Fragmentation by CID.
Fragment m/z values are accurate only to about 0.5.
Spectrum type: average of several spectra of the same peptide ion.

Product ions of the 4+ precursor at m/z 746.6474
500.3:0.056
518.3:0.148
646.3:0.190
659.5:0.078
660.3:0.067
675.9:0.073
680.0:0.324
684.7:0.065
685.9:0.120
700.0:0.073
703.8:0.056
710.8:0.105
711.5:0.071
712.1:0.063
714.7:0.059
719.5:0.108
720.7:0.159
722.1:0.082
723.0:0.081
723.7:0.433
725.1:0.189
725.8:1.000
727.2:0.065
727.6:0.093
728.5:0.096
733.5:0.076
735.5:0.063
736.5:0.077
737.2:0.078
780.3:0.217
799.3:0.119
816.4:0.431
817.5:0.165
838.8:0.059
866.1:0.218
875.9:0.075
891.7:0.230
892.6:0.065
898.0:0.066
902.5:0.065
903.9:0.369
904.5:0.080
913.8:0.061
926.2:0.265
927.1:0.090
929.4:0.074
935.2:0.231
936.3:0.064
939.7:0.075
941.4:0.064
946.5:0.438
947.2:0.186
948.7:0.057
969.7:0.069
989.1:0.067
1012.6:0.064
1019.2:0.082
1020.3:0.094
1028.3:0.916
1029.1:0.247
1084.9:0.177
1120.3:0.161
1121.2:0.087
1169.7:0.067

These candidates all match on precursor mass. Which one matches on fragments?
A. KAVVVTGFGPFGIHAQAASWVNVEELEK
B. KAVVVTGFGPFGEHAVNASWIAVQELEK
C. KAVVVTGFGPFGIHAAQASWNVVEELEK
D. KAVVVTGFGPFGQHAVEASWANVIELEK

B
Tally of matched b and y ions: 8 for A, 20 for B, 8 for C and 8 for D.

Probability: 99%
Peaks accounted for:
mz,ion
518.3,y4
646.3,y5
816.4,y7
929.4,y8
891.7,b18++
935.2,b19++
1028.3,b20++
685.9,b20+++
1084.9,b21++
723.7,b21+++
1120.3,b22++
1169.7,b23++
780.3,b23+++
866.1,b25+++
926.2,b19-H2O++
1019.2,b20-H2O++
799.3,b16++ or y7-NH3
817.5,y7 isotope